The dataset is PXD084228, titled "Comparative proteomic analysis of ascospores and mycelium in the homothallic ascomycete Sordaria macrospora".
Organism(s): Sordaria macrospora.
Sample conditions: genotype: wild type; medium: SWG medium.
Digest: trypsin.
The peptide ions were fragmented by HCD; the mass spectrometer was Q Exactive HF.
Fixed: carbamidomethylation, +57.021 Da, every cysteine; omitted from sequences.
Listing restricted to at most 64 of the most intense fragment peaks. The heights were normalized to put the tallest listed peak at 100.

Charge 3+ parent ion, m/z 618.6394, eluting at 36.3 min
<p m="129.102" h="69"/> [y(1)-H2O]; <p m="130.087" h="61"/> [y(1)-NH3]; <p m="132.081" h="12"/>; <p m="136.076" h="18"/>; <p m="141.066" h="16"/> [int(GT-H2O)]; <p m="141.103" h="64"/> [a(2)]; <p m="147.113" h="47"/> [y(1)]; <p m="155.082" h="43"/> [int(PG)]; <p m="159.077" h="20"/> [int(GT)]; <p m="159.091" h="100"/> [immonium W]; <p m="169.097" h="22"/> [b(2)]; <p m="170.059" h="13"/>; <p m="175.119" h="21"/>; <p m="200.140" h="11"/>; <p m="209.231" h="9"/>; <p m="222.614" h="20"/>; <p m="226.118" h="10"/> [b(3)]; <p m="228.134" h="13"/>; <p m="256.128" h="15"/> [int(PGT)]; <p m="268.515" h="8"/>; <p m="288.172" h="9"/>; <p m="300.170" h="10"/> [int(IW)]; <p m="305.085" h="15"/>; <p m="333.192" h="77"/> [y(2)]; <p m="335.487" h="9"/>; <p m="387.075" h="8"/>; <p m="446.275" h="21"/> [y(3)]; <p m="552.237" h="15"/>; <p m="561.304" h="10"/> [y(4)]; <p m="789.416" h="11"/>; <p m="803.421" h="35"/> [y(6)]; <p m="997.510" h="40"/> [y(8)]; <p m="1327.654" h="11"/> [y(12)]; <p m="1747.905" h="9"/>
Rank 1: APGTEAGSSVGHEIDIWK (prob. 0.99)
Modifications: none
Formula: C81H124N22O28
Mass error: +0.4 ppm
Protein match: Ubiquitin-protein ligase E3A N-terminal zinc-binding domain-containing protein (SMACR_03295, A0A8S9A3Y0)
Residues whose order the peaks leave open: A1-P2, T4-A6, G7-V10, G11-H12, E13-I14